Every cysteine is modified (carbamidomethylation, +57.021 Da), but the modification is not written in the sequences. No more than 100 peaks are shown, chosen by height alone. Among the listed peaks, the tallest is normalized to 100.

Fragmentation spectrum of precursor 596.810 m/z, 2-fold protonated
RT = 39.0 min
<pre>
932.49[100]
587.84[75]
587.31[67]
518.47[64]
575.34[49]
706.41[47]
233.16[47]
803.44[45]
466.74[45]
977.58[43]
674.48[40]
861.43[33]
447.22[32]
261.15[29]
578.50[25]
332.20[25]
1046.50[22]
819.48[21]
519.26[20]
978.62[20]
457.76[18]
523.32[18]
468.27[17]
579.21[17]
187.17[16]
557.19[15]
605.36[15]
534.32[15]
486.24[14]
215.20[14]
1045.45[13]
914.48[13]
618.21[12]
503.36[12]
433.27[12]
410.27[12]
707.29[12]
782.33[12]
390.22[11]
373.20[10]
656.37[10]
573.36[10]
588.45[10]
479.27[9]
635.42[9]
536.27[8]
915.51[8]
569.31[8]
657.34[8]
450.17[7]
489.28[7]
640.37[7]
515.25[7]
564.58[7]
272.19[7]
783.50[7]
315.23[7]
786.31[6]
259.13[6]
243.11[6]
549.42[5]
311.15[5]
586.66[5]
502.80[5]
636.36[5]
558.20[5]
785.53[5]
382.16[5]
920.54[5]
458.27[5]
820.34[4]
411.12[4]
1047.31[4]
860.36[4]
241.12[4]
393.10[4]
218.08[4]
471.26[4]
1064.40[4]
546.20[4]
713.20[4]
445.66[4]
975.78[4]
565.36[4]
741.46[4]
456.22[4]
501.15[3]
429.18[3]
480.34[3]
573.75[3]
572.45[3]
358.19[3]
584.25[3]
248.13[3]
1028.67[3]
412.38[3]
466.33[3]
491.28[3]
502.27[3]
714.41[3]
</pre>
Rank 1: FLEEVKDNAK
Estimated probability: 99%
Matched intensity: 47%
Bonds covered: 9 of 9
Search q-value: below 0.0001
Protein: GS catalytic domain-containing protein (AB1Y20_016737, A0AB34IBY2)
Location: 461-470
Protein's organism: Prymnesium parvum
Order not shown by the fragments: none
Ion assignments: 218.08 is y2, 233.16 is a2, 243.11 is b2-H2O, 261.15 is b2, 315.23 is y3-NH3, 332.20 is y3, 390.22 is b3, 429.18 is y4-H2O, 447.22 is y4, 466.74 is y8++, 491.28 is a4, 501.15 is b4-H2O, 519.26 is b4, 523.32 is y9++, 575.34 is y5, 587.84 is precursor-H2O++, 618.21 is b5, 656.37 is y6-H2O, 674.48 is y6, 803.44 is y7, 861.43 is b7, 914.48 is y8-H2O, 915.51 is y8-H2O isotope, 932.49 is y8, 1045.45 is y9, 1046.50 is b9, 1047.31 is b9 isotope

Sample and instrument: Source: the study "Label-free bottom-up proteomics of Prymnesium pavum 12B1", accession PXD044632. Biological source: Prymnesium parvum. Experimental condition: strain: 12B1; material: lyophilized cell pellet; extract: tryptic peptides (urea/SDS lysate). Protease: trypsin. Instrument: Orbitrap Fusion, CID. Low-resolution MS/MS; allow 0.5 m/z on fragment masses.